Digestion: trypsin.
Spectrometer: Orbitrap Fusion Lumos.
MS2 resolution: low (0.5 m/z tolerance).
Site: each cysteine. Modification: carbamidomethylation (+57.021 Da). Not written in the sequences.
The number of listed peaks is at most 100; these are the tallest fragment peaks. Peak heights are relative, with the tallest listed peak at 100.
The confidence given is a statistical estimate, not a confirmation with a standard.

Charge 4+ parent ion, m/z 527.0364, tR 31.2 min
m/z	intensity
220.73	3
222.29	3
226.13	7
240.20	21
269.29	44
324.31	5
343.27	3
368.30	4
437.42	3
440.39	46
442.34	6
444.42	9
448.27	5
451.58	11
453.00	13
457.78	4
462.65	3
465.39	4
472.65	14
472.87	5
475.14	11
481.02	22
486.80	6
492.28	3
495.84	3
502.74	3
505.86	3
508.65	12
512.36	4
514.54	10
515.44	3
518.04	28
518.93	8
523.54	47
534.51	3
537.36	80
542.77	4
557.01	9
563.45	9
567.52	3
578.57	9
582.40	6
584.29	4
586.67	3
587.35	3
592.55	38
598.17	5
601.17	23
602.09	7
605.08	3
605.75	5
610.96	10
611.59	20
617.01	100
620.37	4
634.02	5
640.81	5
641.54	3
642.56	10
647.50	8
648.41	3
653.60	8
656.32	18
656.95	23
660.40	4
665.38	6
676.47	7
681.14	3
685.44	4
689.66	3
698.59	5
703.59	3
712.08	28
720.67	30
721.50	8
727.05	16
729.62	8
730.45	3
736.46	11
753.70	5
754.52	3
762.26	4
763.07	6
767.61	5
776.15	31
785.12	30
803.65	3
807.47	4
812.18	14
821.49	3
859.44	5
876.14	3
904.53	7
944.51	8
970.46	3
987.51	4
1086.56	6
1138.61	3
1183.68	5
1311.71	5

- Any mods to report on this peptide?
  No modification to report.

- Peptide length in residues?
  Residues: 19.

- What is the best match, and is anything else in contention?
    EKPQVQEKPHPAAQPPAPR, 0.99

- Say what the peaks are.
  b2-H2O: 240.20
y5²⁺: 269.29
y3: 343.27
y4: 440.39
y9²⁺: 453.00
b13³⁺: 481.02
y14³⁺: 508.65
y5: 537.36
b5: 582.40
b10-H2O²⁺: 592.55
b10²⁺: 601.17
y17³⁺: 617.01
y12²⁺: 634.02
y6-H2O: 647.50
y6: 665.38
b12²⁺: 685.44
y13²⁺: 698.59
b13-H2O²⁺: 712.08
y7: 736.46
b14-H2O²⁺: 776.15
b14²⁺: 785.12
y8: 807.47
y15²⁺: 812.18
b7-H2O: 821.49
y16²⁺: 876.14
y9: 904.53
y11: 1138.61

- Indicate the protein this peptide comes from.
  Zyxin (ZYX, A0A6J0VI19), residues 331 to 349.

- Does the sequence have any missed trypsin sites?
  Missed sites: 0.